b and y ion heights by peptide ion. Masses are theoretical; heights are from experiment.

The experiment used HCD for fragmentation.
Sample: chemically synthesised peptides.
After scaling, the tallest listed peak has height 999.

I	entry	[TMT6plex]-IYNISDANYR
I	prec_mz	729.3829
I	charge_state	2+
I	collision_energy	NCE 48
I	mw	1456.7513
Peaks
175.119;999 <y(1)>
338.182;270 <y(2)>
343.254;989 <b(1)>
452.225;80 <y(3)>
506.318;559 <b(2)>
523.262;989 <y(4)>
620.361;899 <b(3)>
638.289;50 <y(5)>
725.321;70 <y(6)>
733.445;110 <b(4)>
820.477;40 <b(5)>
838.405;30 <y(7)>
935.504;170 <b(6)>
952.448;20 <y(8)>
1006.541;10 <b(7)>
1115.512;20 <y(9)>

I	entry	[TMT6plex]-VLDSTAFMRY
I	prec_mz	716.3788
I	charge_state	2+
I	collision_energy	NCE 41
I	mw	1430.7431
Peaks
182.081;80 <y(1)>
329.239;619 <b(1)>
338.182;110 <y(2)>
442.323;220 <b(2)>
469.223;90 <y(3)>
557.350;859 <b(3)>
616.291;70 <y(4)>
625.842;70 <b(9) 2+>
644.382;320 <b(4)>
687.328;100 <y(5)>
745.429;609 <b(5)>
816.466;799 <b(6)>
875.408;999 <y(7)>
963.535;290 <b(7)>
990.435;180 <y(8)>
1103.519;280 <y(9)>

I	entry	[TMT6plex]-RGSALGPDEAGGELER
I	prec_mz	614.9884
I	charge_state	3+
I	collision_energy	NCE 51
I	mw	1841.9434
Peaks
175.119;999 <y(1)>
193.639;70 <b(1) 2+>
222.150;120 <b(2) 2+>
265.666;210 <b(3) 2+>
301.185;190 <b(4) 2+>
304.162;120 <y(2)>
357.727;100 <b(5) 2+>
386.237;110 <b(6) 2+>
386.271;110 <b(1)>
417.246;290 <y(3)>
434.764;50 <b(7) 2+>
443.293;60 <b(2)>
492.277;559 <b(8) 2+>
530.325;250 <b(3)>
546.288;40 <y(4)>
556.799;150 <b(9) 2+>
592.317;30 <b(10) 2+>
601.362;320 <b(4)>
603.310;100 <y(5)>
620.828;30 <b(11) 2+>
649.339;20 <b(12) 2+>
660.331;310 <y(6)>
714.446;140 <b(5)>
731.368;270 <y(7)>
771.467;190 <b(6)>
860.411;150 <y(8)>
975.438;90 <y(9)>
983.547;90 <b(8)>
1072.491;10 <y(10)>
1129.512;20 <y(11)>

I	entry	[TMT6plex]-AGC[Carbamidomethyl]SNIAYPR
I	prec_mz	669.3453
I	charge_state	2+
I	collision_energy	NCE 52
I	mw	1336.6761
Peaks
175.119;410 <y(1)>
272.172;270 <y(2)>
301.207;230 <b(1)>
358.229;220 <b(2)>
435.235;40 <y(3)>
506.272;70 <y(4)>
518.259;360 <b(3)>
605.291;290 <b(4)>
619.356;30 <y(5)>
719.334;999 <b(5)>
733.399;20 <y(6)>
820.431;20 <y(7)>
832.418;80 <b(6)>
903.456;20 <b(7)>
1037.483;10 <y(9)>